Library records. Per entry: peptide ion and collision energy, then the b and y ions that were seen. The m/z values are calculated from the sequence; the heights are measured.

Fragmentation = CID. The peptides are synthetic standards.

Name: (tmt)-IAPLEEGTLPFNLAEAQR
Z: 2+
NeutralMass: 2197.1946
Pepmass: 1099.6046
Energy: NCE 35
#m/z	RA	Annotation
343.254	25	b1
374.215	8	y3
414.291	52	b2
503.257	5	y4
511.344	4	b3
574.294	9	y5
624.428	11	b4
687.378	7	y6
723.373	2	y13^2+
753.471	29	b5
801.421	8	y7
844.436	1	y15^2+
882.513	36	b6
892.963	4	y16^2+
928.481	10	y17^2+
939.535	7	b7
948.490	4	y8
1040.583	23	b8
1045.542	100	y9
1153.667	45	b9
1158.627	17	y10
1250.719	2	b10
1259.674	9	y11
1316.696	41	y12
1397.788	6	b11
1445.738	32	y13
1511.831	4	b12
1574.781	13	y14
1624.915	5	b13
1687.865	5	y15
1695.952	3	b14
1784.918	86	y16
1824.995	10	b15
1855.955	36	y17
1896.032	3	b16

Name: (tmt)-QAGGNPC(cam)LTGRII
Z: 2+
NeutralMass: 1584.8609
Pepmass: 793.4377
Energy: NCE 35
#m/z	RA	Annotation
358.229	34	b1
401.287	6	y3
429.266	16	b2
458.309	8	y4
486.287	9	b3
543.309	11	b4
559.356	11	y5
614.827	1	y12^2+
657.352	89	b5
671.348	100	b11^2+
672.440	19	y6
727.890	72	b12^2+
754.405	5	b6
832.471	4	y7
914.435	18	b7
929.524	47	y8
1027.519	22	b8
1043.567	6	y9
1100.588	10	y10
1128.567	10	b9
1157.609	32	y11
1185.588	5	b10
1228.647	52	y12

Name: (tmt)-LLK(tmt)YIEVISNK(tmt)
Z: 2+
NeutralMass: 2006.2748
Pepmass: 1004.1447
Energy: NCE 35
#m/z	RA	Annotation
343.254	13	b1
376.276	37	y1
456.338	17	b2
490.319	23	y2
545.375	6	b5^2+
577.351	86	y3
597.850	2	y8^2+
609.897	18	b6^2+
659.431	27	b7^2+
690.435	59	y4
715.973	14	b8^2+
759.489	25	b9^2+
776.479	25	y9^2+
789.503	60	y5
813.596	86	b3
816.510	10	b10^2+
833.021	40	y10^2+
918.546	74	y6
976.660	75	b4
1031.630	44	y7
1089.744	56	b5
1194.693	79	y8
1218.786	100	b6
1317.855	81	b7
1430.939	66	b8
1517.971	16	b9
1551.951	22	y9
1632.014	18	b10
1665.035	18	y10